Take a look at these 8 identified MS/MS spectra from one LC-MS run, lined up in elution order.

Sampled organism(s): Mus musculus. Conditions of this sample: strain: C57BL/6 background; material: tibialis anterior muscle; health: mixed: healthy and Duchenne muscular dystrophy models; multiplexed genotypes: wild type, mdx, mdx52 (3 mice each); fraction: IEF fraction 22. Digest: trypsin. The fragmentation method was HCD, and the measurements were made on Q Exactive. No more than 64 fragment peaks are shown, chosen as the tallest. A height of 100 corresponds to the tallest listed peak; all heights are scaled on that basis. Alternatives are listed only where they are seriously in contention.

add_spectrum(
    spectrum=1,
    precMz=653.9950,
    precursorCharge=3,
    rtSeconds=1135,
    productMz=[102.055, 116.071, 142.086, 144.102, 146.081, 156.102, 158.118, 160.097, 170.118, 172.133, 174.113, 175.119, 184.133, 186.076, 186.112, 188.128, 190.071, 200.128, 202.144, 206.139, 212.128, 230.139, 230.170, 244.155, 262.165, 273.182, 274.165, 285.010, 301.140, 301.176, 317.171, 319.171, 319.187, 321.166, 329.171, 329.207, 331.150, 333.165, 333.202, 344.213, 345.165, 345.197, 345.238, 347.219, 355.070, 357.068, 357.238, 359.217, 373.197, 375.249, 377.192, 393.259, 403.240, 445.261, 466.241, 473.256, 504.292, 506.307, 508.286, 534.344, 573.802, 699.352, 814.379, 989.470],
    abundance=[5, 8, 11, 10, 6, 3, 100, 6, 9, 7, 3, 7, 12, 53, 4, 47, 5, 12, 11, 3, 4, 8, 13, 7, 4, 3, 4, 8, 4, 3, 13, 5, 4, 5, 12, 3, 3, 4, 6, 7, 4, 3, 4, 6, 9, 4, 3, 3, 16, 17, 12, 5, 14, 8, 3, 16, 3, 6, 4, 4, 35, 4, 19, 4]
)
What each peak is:
| m/z | ion |
|---|---|
| 175.119 | y1 |
| 319.171 | y3 |
| 403.240 | y5^2+ |
| 573.802 | y8^2+ |
| 344.213 | b1 |
| 473.256 | b2 |
| 699.352 | b4 |
| 814.379 | b5 |
| 445.261 | a2 |
| 102.055 | imm. E |
| 230.170 | whole tag |
Proposed peptide: [+229.1629]-NEPEDPEDK[+229.1629]EGSR
Confidence: 0.99
Competing matches: n/a

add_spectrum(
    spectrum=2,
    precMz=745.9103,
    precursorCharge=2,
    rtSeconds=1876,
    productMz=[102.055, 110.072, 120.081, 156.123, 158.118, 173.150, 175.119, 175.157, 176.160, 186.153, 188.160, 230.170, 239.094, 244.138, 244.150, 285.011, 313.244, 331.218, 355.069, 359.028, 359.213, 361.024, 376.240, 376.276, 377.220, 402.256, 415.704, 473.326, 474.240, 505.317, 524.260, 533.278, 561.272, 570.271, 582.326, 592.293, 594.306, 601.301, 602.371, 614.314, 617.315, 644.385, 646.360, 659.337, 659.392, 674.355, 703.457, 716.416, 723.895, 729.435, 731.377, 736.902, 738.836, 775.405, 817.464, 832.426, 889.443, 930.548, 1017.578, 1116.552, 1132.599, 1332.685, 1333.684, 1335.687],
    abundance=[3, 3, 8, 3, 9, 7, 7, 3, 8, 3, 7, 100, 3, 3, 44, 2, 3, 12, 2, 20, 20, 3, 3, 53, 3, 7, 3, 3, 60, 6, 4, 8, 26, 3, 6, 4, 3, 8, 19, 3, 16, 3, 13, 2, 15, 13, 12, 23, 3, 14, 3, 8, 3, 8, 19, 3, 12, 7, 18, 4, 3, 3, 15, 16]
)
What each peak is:
| m/z | ion |
|---|---|
| 376.276 | y1 |
| 505.317 | y2 |
| 602.371 | y3 |
| 659.392 | y4 |
| 716.416 | y5 |
| 817.464 | y6 |
| 930.548 | y7 |
| 1017.578 | y8 |
| 1132.599 | y9 |
| 359.213 | b1 |
| 474.240 | b2 |
| 561.272 | b3 |
| 674.355 | b4 |
| 775.405 | b5 |
| 832.426 | b6 |
| 889.443 | b7 |
| 331.218 | a1 |
| 533.278 | a3 |
| 646.360 | a4 |
| 736.902 | parent-18^2+ |
| 102.055 | imm. E |
| 230.170 | whole tag |
Proposed peptide: [+229.1629]-EDSLTGGPEK[+229.1629]
Confidence: 0.99
Competing matches: n/a

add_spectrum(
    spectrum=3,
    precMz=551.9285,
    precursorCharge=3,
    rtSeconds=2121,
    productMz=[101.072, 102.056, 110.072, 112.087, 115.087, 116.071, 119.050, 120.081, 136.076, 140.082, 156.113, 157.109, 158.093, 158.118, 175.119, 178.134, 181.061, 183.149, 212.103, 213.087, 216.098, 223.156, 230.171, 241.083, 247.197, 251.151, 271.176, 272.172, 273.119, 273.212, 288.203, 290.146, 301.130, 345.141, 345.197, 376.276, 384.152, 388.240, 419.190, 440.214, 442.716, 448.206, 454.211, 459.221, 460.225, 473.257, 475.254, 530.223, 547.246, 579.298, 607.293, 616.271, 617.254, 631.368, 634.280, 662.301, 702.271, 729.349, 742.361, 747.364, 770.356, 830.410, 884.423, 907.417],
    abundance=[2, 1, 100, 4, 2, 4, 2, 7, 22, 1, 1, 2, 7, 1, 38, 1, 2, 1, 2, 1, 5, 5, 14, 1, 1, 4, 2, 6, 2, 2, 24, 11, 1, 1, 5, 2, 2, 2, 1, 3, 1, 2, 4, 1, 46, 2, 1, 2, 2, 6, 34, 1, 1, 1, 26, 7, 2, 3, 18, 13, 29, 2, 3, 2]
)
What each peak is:
| m/z | ion |
|---|---|
| 175.119 | y1 |
| 290.146 | y2 |
| 419.190 | y3 |
| 547.246 | y4 |
| 634.280 | y5 |
| 747.364 | y6 |
| 884.423 | y7 |
| 442.716 | y7^2+ |
| 345.197 | b1 |
| 460.225 | b2 |
| 607.293 | b3 |
| 770.356 | b4 |
| 907.417 | b5 |
| 454.211 | b5^2+ |
| 157.109 | y1-18 |
| 158.093 | y1-17 |
| 273.119 | y2-17 |
| 530.223 | y4-17 |
| 616.271 | y5-18 |
| 617.254 | y5-17 |
| 729.349 | y6-18 |
| 579.298 | a3 |
| 742.361 | a4 |
| 216.098 | SQ internal |
| 223.156 | HL-28 internal |
| 251.151 | HL internal |
| 301.130 | YH internal |
| 345.141 | SQE internal |
| 101.072 | imm. Q |
| 102.056 | imm. E |
| 110.072 | imm. H |
| 112.087 | imm. R-17 |
| 120.081 | imm. F |
| 136.076 | imm. Y |
| 230.171 | whole tag |
Proposed peptide: [+229.1629]-DDFYHLSQEDR
Confidence: 0.99
Competing matches: n/a

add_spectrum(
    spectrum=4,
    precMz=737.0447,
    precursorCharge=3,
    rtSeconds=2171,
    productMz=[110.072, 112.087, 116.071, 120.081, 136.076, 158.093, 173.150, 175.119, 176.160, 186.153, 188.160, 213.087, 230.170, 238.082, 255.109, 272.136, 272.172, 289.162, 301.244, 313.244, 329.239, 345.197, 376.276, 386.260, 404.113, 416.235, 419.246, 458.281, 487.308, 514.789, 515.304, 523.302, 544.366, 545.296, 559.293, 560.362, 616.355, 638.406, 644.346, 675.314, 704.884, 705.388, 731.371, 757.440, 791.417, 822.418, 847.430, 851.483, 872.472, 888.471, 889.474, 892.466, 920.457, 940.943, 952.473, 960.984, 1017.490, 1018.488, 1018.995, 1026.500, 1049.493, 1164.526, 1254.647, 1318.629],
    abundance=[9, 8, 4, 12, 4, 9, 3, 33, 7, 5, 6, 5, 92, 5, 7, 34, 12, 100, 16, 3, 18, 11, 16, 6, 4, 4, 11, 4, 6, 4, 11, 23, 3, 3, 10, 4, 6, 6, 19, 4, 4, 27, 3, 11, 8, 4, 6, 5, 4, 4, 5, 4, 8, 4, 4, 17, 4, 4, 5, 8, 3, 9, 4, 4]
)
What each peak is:
| m/z | ion |
|---|---|
| 175.119 | y1 |
| 289.162 | y2 |
| 523.302 | y7^2+ |
| 940.943 | y14^2+ |
| 329.239 | b1 |
| 386.260 | b2 |
| 515.304 | b3 |
| 644.346 | b4 |
| 791.417 | b5 |
| 920.457 | b6 |
| 1049.493 | b7 |
| 1164.526 | b8 |
| 960.984 | b13^2+ |
| 158.093 | y1-17 |
| 272.136 | y2-17 |
| 514.789 | y7-17^2+ |
| 952.473 | b13-17^2+ |
| 301.244 | a1 |
| 487.308 | a3 |
| 616.355 | a4 |
| 892.466 | a6 |
| 731.371 | parent-17^3+ |
| 112.087 | imm. R-17 |
| 120.081 | imm. F |
| 230.170 | whole tag |
Proposed peptide: [+229.1629]-VGEEFEEDNK[+229.1629]GLDNR
Confidence: 0.99
Competing matches: n/a

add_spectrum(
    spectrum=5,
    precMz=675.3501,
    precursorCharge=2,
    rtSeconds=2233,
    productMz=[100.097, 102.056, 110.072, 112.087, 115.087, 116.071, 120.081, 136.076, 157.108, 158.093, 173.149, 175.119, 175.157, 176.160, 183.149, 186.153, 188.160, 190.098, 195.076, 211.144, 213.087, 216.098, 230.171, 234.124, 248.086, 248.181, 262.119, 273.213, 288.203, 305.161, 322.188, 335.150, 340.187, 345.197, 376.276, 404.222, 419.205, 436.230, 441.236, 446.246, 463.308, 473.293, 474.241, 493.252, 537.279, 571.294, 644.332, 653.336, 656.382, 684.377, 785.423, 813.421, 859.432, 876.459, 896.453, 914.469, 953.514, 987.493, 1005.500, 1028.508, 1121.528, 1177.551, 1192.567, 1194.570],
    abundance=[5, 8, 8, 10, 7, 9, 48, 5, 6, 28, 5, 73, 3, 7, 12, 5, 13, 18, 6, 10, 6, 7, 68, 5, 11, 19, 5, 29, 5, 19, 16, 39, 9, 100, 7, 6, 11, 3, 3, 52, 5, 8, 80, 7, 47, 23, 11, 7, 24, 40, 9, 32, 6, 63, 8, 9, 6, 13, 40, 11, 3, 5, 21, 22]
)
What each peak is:
| m/z | ion |
|---|---|
| 175.119 | y1 |
| 322.188 | y2 |
| 436.230 | y3 |
| 537.279 | y4 |
| 876.459 | y7 |
| 1005.500 | y8 |
| 345.197 | b1 |
| 474.241 | b2 |
| 571.294 | b3 |
| 684.377 | b4 |
| 813.421 | b5 |
| 914.469 | b6 |
| 1028.508 | b7 |
| 157.108 | y1-18 |
| 158.093 | y1-17 |
| 305.161 | y2-17 |
| 419.205 | y3-17 |
| 859.432 | y7-17 |
| 987.493 | y8-18 |
| 896.453 | b6-18 |
| 446.246 | a2 |
| 656.382 | a4 |
| 785.423 | a5 |
| 183.149 | PL-28 internal |
| 211.144 | PL internal |
| 216.098 | TN internal |
| 234.124 | NF-28 internal |
| 262.119 | NF internal |
| 340.187 | EPL internal |
| 441.236 | PLET internal |
| 102.056 | imm. E |
| 112.087 | imm. R-17 |
| 120.081 | imm. F |
| 230.171 | whole tag |
Proposed peptide: [+229.1629]-DEPLETNFR
Confidence: 0.99
Competing matches: n/a

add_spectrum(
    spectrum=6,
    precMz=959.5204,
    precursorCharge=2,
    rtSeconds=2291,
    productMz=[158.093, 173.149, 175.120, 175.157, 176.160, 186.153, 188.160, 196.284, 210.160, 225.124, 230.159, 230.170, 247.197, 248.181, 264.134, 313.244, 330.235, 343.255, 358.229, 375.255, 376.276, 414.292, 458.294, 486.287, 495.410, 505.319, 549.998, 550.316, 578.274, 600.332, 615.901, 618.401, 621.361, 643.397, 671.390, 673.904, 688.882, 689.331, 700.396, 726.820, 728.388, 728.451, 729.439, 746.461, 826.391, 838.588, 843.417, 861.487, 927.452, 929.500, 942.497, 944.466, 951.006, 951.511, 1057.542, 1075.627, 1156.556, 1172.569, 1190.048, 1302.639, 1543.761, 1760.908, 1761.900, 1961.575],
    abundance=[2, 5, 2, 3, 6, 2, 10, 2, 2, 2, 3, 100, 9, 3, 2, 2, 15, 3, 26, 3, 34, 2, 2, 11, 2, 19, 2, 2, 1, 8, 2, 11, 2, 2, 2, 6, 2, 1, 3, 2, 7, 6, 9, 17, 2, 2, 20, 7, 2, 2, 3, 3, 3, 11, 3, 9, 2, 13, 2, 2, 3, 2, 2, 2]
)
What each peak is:
| m/z | ion |
|---|---|
| 376.276 | y1 |
| 505.319 | y2 |
| 618.401 | y3 |
| 746.461 | y4 |
| 861.487 | y5 |
| 1075.627 | y7 |
| 358.229 | b1 |
| 486.287 | b2 |
| 600.332 | b3 |
| 728.388 | b4 |
| 843.417 | b5 |
| 944.466 | b6 |
| 1057.542 | b7 |
| 1172.569 | b8 |
| 728.451 | y4-18 |
| 729.439 | y4-17 |
| 826.391 | b5-17 |
| 330.235 | a1 |
| 458.294 | a2 |
| 700.396 | a4 |
| 951.006 | parent-17^2+ |
| 230.170 | whole tag |
Proposed peptide: [+229.1629]-QQNQDTLDQLEK[+229.1629]
Confidence: 0.99
Competing matches: n/a

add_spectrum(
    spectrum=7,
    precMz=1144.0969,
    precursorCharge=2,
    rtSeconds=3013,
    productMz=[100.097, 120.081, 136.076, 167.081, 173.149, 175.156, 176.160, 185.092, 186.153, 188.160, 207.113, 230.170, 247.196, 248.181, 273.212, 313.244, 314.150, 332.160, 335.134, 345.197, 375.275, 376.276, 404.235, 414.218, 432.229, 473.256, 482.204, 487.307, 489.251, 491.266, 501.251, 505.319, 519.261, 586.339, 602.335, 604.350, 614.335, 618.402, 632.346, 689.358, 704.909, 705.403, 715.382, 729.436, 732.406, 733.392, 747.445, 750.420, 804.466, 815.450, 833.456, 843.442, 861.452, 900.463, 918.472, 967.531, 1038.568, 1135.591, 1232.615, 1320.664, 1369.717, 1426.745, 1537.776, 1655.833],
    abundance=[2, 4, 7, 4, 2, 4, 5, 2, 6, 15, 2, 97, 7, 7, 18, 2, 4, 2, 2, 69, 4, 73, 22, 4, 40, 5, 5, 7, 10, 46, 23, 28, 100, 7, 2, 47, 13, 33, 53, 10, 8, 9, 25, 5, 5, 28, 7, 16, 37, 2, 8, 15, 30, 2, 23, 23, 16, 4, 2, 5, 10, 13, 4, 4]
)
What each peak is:
| m/z | ion |
|---|---|
| 376.276 | y1 |
| 505.319 | y2 |
| 618.402 | y3 |
| 747.445 | y4 |
| 804.466 | y5 |
| 967.531 | y6 |
| 1038.568 | y7 |
| 1369.717 | y10 |
| 1426.745 | y11 |
| 345.197 | b1 |
| 432.229 | b2 |
| 519.261 | b3 |
| 632.346 | b4 |
| 733.392 | b5 |
| 861.452 | b6 |
| 918.472 | b7 |
| 1320.664 | b11 |
| 487.307 | y2-18 |
| 729.436 | y4-18 |
| 1537.776 | y12-17 |
| 414.218 | b2-18 |
| 501.251 | b3-18 |
| 614.335 | b4-18 |
| 715.382 | b5-18 |
| 843.442 | b6-18 |
| 900.463 | b7-18 |
| 404.235 | a2 |
| 491.266 | a3 |
| 604.350 | a4 |
| 705.403 | a5 |
| 833.456 | a6 |
| 1135.591 | parent-17^2+ |
| 167.081 | PS-18 internal |
| 185.092 | PS internal |
| 314.150 | PSF-18 internal |
| 332.160 | PSF internal |
| 120.081 | imm. F |
| 136.076 | imm. Y |
| 230.170 | whole tag |
Proposed peptide: [+229.1629]-DSSITQGPSFAYGELEK[+229.1629]
Confidence: 0.99
Competing matches: n/a

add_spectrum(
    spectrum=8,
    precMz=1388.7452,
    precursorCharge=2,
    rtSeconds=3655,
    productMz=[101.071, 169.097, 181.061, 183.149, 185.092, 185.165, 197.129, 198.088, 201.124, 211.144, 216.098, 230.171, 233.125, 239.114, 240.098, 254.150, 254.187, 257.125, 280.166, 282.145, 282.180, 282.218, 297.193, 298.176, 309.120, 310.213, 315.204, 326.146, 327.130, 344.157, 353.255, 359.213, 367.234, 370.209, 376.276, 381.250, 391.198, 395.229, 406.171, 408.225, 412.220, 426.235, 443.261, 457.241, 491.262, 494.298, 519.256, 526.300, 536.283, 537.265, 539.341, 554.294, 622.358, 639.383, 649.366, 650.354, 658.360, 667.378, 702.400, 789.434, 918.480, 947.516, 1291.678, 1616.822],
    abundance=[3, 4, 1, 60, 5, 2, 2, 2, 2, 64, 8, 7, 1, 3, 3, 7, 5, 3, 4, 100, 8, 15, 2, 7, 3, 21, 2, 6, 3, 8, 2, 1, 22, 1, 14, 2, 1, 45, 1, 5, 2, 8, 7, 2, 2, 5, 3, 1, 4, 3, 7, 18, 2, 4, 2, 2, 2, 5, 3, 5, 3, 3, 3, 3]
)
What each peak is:
| m/z | ion |
|---|---|
| 376.276 | y1 |
| 539.341 | y2 |
| 702.400 | y3 |
| 789.434 | y4 |
| 918.480 | y5 |
| 1291.678 | y8 |
| 1616.822 | y12 |
| 185.092 | b2 |
| 282.145 | b3 |
| 395.229 | b4 |
| 494.298 | b5 |
| 254.150 | a3 |
| 367.234 | a4 |
| 280.166 | PLS-18 internal |
| 282.180 | APL internal |
| 298.176 | PLS internal |
| 310.213 | PLV internal |
| 326.146 | PGGN internal |
| 344.157 | SQQ internal |
| 370.209 | QQI internal |
| 381.250 | APLV internal |
| 426.235 | PLSQ internal |
| 457.241 | LSQQ internal |
| 536.283 | PGGNPL internal |
| 554.294 | PLSQQ internal |
| 667.378 | PLSQQI internal |
| 101.071 | imm. Q |
| 230.171 | whole tag |
Proposed peptide: [+42.0106]-AAPLVPLSQQIPGGNPLYESYYK[+229.1629]
Confidence: 0.99
Competing matches: n/a